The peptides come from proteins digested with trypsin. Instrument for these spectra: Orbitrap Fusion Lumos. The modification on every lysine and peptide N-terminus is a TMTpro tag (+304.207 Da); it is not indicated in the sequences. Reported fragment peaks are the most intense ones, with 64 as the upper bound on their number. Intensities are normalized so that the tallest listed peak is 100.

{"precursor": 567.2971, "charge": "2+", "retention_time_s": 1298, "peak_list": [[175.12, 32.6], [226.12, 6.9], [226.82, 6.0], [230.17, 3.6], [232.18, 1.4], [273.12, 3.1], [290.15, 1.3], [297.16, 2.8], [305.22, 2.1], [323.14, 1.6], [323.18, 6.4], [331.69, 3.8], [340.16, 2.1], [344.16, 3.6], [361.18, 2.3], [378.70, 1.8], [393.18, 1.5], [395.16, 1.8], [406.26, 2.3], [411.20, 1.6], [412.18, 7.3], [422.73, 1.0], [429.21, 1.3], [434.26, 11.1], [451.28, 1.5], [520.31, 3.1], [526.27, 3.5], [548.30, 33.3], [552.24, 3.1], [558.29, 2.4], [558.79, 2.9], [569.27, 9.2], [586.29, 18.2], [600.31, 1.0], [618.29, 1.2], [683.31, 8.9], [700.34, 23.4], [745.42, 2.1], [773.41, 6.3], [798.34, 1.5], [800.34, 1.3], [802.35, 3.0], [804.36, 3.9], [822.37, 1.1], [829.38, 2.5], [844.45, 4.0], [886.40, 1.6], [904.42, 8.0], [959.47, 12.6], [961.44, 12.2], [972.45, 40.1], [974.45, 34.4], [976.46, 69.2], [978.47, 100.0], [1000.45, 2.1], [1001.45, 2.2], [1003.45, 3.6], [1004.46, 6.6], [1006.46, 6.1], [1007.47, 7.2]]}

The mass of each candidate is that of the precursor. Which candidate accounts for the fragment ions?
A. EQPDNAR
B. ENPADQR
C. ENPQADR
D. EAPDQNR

Pick C, ENPQADR. Counting the matched b and y ions gives 4 for A, 6 for B, 10 for C and 4 for D.

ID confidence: 99%
Marked peaks: y1+ (175.12); y2+ (290.15); y3+ (361.18); y5+ (586.29); y6+ (700.34); b1+ (434.26); b2+ (548.30); b4+ (773.41); b5+ (844.45); b6+ (959.47); y2-NH3+ (273.12); y3-NH3+ (344.16); y5-NH3+ (569.27); y6-NH3+ (683.31); a1+ (406.26); a2+ (520.31); a4+ (745.42); parent-H2O++ (558.29); parent-NH3++ (558.79); int(PQA) (297.16); int(NPQ) (340.16); int(NPQA) (411.20); int(PQAD) (412.18); whole tag (305.22)